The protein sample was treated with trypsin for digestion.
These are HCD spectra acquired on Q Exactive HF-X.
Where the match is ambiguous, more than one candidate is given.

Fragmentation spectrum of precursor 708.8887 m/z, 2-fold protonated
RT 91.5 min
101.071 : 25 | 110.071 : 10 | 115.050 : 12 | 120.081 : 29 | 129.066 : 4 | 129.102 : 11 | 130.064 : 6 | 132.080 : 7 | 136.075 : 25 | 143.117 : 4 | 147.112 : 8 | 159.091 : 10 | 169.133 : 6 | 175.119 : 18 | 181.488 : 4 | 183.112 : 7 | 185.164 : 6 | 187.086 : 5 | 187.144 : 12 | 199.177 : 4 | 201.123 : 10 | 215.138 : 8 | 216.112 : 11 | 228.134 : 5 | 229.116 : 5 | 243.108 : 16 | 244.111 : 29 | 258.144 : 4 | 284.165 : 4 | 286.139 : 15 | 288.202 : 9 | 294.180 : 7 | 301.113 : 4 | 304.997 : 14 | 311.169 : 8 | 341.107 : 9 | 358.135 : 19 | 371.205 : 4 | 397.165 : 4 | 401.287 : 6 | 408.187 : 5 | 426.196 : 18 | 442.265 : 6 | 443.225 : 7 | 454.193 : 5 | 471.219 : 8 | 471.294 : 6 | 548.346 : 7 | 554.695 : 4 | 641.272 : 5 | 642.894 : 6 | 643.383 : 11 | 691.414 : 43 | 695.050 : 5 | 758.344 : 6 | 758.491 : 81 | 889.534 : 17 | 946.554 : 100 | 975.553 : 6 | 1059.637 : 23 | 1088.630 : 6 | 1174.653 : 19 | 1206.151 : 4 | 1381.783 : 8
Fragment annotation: {"y8": 946.554, "y6": 758.491, "Imm-F": 120.081, "Imm-Q": 101.071, "y9": 1059.637, "b4": 358.135, "y1": 175.119, "y7": 889.534, "b3": 243.108, "internal DLG": 286.139, "b2": 115.050, "internal DL-CO": 201.123, "y2": 288.202, "b4-NH3": 341.107, "b5": 471.219, "a5": 443.225, "internal PLFI": 471.294, "y3": 401.287, "b7-H2O": 641.272, "b5-NH3": 454.193, "internal DL": 229.116, "internal GQD": 301.113}
Putative peptide: GGQDLGMPLFILR
Assignment confidence: secure
Mods: none | Formula: C64H105N17O17S | Theoretical neutral mass: 1415.7595 Da | Share of listed intensity explained: 53% | Measured neutral mass: 1415.763 Da | Order not shown by the fragments: P8-F10